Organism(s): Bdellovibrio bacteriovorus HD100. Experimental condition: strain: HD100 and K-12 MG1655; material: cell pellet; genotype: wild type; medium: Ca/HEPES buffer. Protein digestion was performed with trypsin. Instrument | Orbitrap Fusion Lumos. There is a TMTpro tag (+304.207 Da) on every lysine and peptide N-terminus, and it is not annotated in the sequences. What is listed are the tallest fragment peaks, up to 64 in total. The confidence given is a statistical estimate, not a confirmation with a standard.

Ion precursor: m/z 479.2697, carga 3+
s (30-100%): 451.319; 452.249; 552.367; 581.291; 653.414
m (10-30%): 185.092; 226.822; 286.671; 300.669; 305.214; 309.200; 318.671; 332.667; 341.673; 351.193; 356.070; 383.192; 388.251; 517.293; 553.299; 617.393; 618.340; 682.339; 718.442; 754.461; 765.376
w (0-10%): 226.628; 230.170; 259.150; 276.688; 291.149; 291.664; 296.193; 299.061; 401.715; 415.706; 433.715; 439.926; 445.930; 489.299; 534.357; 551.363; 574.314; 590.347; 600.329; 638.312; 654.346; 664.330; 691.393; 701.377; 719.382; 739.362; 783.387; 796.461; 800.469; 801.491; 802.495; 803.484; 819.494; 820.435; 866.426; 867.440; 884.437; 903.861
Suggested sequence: M[Oxidation]ETTTTK (prob. 99%)
Elemental formula: C48[13C]14H108N10[15N]4O21S
Precursor mass error: -0.9 ppm
Intensity explained: 56%
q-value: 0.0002
Protein's organism: Bdellovibrio bacteriovorus
Precursor neutral mass: 1434.787 Da
Order taken from the database: none
Interpreted peaks: {"y2++": 276.688, "whole tag": 305.214, "y1": 451.319, "b1": 452.249, "b2-CH4SO": 517.293, "y2-H2O": 534.357, "y2": 552.367, "a2": 553.299, "b2": 581.291, "b3-CH4SO": 618.340, "y3": 653.414, "a3": 654.346, "b3-H2O": 664.330, "b3": 682.339, "y4": 754.461, "b4-H2O": 765.376, "b4": 783.387, "b5-CH4SO": 820.435, "b5-H2O": 866.426, "b5": 884.437}